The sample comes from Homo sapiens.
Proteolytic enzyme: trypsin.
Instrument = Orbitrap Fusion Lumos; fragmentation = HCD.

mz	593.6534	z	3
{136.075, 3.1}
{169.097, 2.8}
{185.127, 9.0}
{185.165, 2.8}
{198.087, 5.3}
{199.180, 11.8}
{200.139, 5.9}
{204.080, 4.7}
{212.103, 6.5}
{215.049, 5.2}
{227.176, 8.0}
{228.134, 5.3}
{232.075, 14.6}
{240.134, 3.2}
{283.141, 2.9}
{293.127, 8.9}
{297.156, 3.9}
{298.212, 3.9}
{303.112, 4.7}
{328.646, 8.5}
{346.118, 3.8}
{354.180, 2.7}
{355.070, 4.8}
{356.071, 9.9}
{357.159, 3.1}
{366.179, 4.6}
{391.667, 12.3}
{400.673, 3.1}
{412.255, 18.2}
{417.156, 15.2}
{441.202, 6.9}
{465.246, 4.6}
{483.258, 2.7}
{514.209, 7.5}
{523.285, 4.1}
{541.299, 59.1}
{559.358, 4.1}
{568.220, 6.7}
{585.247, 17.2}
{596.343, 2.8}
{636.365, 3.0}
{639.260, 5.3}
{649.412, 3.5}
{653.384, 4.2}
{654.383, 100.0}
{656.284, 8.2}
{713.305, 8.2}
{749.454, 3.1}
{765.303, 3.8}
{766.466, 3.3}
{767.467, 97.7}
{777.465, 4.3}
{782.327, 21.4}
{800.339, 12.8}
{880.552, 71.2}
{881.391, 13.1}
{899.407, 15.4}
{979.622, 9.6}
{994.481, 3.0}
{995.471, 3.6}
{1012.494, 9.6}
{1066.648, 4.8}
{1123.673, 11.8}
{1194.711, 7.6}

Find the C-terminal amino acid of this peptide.
R, arginine.

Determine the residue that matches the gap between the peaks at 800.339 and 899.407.
The gap equals 99.068 and corresponds to valine (V), which has a residue mass of 99.068.

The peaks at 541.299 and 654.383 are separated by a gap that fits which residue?
The distance between the peaks is 113.084, which fits the residue mass of leucine or isoleucine (L/I), 113.084.

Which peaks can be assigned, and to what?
{"169.097": "internal PA", "185.127": "y1+", "199.180": "internal IL-CO", "200.139": "internal NL-CO", "204.080": "a2+", "212.103": "internal NP", "227.176": "internal IL", "228.134": "internal NL", "232.075": "b2+", "240.134": "internal PAA", "283.141": "internal ANP", "297.156": "internal PAAG", "298.212": "y2+", "303.112": "b3+", "346.118": "internal C(+57.02)AN", "354.180": "internal ANPA", "412.255": "y3+", "417.156": "b4+", "483.258": "internal PAAGSV", "514.209": "b5+", "523.285": "y4-H2O+", "541.299": "y4+", "568.220": "b6-NH3+", "585.247": "b6+", "639.260": "b7-NH3+", "654.383": "y5+", "656.284": "b7+", "713.305": "b8+", "749.454": "y6-H2O+", "767.467": "y6+", "782.327": "b9-H2O+", "800.339": "b9+", "880.552": "y7+", "881.391": "b10-H2O+", "899.407": "b10+", "979.622": "y8+", "994.481": "b11-H2O+", "995.471": "b11-NH3+", "1012.494": "b11+", "1066.648": "y9+", "1123.673": "y10+", "1194.711": "y11+"}

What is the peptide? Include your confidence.
AC(+57.02)ANPAAGSVILLENLR(+10.01)
P(correct): 0.99
Not ruled out: none close

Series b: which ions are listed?
b2, b3, b4, b5, b6, b7, b8, b9, b10 and b11.

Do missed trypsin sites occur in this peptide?
Zero.

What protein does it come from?
Phosphoglycerate kinase 1 (PGK1, P00558), residues 107 to 123.